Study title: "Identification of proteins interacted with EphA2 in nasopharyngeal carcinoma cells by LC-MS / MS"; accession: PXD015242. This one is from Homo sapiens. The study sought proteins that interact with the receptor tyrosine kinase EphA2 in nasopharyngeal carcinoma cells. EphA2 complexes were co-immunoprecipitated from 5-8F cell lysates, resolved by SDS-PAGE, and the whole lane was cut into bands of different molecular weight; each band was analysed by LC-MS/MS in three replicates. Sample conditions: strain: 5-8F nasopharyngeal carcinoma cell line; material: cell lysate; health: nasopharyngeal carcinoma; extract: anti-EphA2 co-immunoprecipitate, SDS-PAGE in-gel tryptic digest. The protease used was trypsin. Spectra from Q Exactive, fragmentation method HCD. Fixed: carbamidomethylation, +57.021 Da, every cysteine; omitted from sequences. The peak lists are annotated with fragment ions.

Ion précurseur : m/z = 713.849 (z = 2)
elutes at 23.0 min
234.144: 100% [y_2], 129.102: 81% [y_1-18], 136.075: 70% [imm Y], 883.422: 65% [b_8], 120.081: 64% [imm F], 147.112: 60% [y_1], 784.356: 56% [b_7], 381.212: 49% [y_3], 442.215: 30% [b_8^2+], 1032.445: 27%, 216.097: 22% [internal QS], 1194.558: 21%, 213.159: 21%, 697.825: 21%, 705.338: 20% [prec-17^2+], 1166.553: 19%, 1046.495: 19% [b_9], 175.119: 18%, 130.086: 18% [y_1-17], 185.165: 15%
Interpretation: ARQSPEDVYFSK - 0.90
Mods: none; Calculated mass: 1425.6888 Da; Explained intensity: 82%; Cleavages seen: 5 of 11; Protein: Ephrin type-A receptor 2 (EPHA2, P29317); Species: Homo sapiens; Residues whose order the peaks leave open: A1-D7